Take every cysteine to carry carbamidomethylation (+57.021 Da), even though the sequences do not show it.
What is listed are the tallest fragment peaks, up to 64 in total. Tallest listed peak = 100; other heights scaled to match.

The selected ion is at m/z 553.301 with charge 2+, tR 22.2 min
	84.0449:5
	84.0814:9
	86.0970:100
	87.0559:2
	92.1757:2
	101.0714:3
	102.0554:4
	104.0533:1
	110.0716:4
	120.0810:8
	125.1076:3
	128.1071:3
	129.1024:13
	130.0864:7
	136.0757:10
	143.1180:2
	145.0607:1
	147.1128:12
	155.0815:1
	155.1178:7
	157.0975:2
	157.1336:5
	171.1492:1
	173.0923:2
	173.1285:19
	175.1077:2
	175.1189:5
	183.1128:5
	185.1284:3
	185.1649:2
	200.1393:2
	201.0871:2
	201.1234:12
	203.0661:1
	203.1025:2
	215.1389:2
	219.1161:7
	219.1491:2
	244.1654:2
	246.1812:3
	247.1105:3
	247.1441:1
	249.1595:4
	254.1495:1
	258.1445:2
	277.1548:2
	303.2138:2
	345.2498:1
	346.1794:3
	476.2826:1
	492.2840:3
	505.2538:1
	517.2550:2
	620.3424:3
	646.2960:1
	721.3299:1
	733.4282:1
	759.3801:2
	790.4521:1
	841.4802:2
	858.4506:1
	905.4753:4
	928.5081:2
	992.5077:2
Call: LSN[+0.9840]GLQM[+15.9949]VVK
How sure: confident
PTMs: deamidation on N3 and oxidation on M7
Chemical formula: C47H84N12O16S
Theoretical neutral mass: 1104.5849 Da
Bond coverage: 9 of 9
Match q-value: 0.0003
From protein: RNA chaperone ProQ (proQ, B6ELC5)
Observed mass: 1104.587 Da
Order not shown by the fragments: none
Matched peaks: imm(L/I) (86.0970) | a2 (173.1285) | y1-H2O (129.1024) | y1 (147.1128) | b2 (201.1234) | imm(K-NH3) (84.0814) | internal M[+15.9949]V-CO (219.1161) | y1-NH3 (130.0864) | imm(Q-NH3) (84.0449) | b2-H2O (183.1128) | y8 (905.4753) | y5 (620.3424) | imm(Q) (101.0714) | internal M[+15.9949]VV (346.1794) | internal M[+15.9949]V (247.1105) | y2 (246.1812) | y4 (492.2840) | y9 (992.5077) | y8-CH4SO (841.4802) | y9-CH4SO (928.5081) | internal SN[+0.9840] (203.0661) | y7 (790.4521) | imm(M) (104.0533) | y3 (345.2498) | y6 (733.4282)

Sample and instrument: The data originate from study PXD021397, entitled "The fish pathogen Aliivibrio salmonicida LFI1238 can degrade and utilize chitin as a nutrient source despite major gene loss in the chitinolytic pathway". The sample analysed here came from Aliivibrio salmonicida LFI1238. Digestion enzyme: trypsin. Mass spectrometer: Q Exactive. Fragmentation method: HCD.